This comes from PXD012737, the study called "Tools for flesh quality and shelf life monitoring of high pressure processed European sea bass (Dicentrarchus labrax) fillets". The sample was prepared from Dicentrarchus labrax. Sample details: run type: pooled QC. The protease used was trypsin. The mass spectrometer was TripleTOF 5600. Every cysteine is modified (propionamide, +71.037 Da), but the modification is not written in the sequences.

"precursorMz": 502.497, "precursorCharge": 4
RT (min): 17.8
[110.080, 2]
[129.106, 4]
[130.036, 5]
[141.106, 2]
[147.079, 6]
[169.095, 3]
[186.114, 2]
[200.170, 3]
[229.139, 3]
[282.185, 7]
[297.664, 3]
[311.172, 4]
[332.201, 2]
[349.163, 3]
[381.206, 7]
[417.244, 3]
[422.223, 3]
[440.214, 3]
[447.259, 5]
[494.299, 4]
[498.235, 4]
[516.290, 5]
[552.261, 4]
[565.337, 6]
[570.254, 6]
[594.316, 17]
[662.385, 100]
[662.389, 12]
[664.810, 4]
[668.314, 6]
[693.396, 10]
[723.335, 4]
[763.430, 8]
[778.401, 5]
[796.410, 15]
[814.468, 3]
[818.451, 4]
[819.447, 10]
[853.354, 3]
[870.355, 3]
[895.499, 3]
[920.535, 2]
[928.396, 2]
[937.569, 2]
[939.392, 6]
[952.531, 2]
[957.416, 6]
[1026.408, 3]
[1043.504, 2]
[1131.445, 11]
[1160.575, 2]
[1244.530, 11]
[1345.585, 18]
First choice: KHNNCMASCLTPAIYAK, very strong
Chemical formula: C85H139N25O25S3
Monoisotopic mass: 2005.9536 Da
Intensity explained: 27%
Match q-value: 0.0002
Species: Dicentrarchus labrax
Measured neutral mass: 2005.959 Da
Residues whose order the peaks leave open: K1-A7, Y15-K17
Fragment matches: 1345.59 -> b11, 662.39 -> y6, 1244.53 -> b10, 1131.45 -> b9, 763.43 -> y7, 381.21 -> y3, 565.34 -> y5, 939.39 -> b8-H2O, 957.42 -> b8, 494.30 -> y4, 498.24 -> precursor-NH3 4+, 853.35 -> b7-NH3, 870.36 -> b7